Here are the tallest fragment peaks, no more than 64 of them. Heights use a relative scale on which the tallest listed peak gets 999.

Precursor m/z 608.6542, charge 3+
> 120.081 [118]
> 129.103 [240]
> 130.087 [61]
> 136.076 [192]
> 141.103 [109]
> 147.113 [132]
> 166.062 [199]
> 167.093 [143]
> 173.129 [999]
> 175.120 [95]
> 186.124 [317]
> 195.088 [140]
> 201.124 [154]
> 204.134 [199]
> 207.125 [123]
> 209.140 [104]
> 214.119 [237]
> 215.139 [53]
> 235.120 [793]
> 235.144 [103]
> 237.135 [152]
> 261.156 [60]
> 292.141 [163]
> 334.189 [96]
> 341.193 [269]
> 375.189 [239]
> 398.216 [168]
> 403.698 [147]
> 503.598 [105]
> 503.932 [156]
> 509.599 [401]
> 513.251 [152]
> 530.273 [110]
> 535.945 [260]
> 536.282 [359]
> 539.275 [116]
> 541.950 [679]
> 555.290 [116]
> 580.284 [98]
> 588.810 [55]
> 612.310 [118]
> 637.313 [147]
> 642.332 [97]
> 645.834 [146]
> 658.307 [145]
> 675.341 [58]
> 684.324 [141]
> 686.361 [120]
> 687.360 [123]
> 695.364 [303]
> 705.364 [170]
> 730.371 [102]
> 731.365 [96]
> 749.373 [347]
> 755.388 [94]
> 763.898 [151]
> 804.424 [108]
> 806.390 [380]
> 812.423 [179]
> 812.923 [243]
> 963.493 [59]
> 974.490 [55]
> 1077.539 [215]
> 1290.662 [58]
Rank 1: SLPHVNVGTIGHVDH[Carbamidomethyl]GK
Certainty: 0.50
Competing matches: SLPHVNVGTIGHVD[Carbamidomethyl]HGK (confidence 0.20); SLPHVNVGTIGH[Carbamidomethyl]VDHGK (confidence 0.05)
Same sequence; the site is what is uncertain.
Measured neutral mass: 1822.941 Da
Assigned peaks, taking the likeliest candidate:
> 120.081 [118] (?)
> 129.103 [240] (y1-18)
> 130.087 [61] (y1-17)
> 136.076 [192] (?)
> 141.103 [109] (?)
> 147.113 [132] (y1)
> 166.062 [199] (?)
> 167.093 [143] (int. GH-28)
> 173.129 [999] (a2)
> 175.120 [95] (?)
> 186.124 [317] (y2-18)
> 195.088 [140] (int. GH)
> 201.124 [154] (b2)
> 204.134 [199] (y2)
> 207.125 [123] (int. PH-28)
> 209.140 [104] (int. HV-28)
> 214.119 [237] (int. VN)
> 215.139 [53] (int. TI)
> 235.120 [793] (int. PH)
> 235.144 [103] (?)
> 237.135 [152] (int. HV)
> 261.156 [60] (?)
> 292.141 [163] (?)
> 334.189 [96] (int. PHV)
> 341.193 [269] (?)
> 375.189 [239] (y6^2+)
> 398.216 [168] (y3)
> 403.698 [147] (y7^2+)
> 503.598 [105] (?)
> 503.932 [156] (?)
> 509.599 [401] (y14^3+)
> 513.251 [152] (?)
> 530.273 [110] (y10-18^2+)
> 535.945 [260] (?)
> 536.282 [359] (?)
> 539.275 [116] (y10^2+)
> 541.950 [679] (y15^3+)
> 555.290 [116] (?)
> 580.284 [98] (?)
> 588.810 [55] (y11^2+)
> 612.310 [118] (y5)
> 637.313 [147] (y12-17^2+)
> 642.332 [97] (?)
> 645.834 [146] (y12^2+)
> 658.307 [145] (?)
> 675.341 [58] (?)
> 684.324 [141] (?)
> 686.361 [120] (y13-18^2+)
> 687.360 [123] (?)
> 695.364 [303] (y13^2+)
> 705.364 [170] (b14-17^2+)
> 730.371 [102] (?)
> 731.365 [96] (y6-18)
> 749.373 [347] (y6)
> 755.388 [94] (y14-17^2+)
> 763.898 [151] (y14^2+)
> 804.424 [108] (?)
> 806.390 [380] (y7)
> 812.423 [179] (y15^2+)
> 812.923 [243] (y15^2+ isotope)
> 963.493 [59] (?)
> 974.490 [55] (?)
> 1077.539 [215] (y10)
> 1290.662 [58] (y12)

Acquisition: Proteolysis was carried out with trypsin. Instrument used: Q Exactive Plus. Fragmentation used: HCD.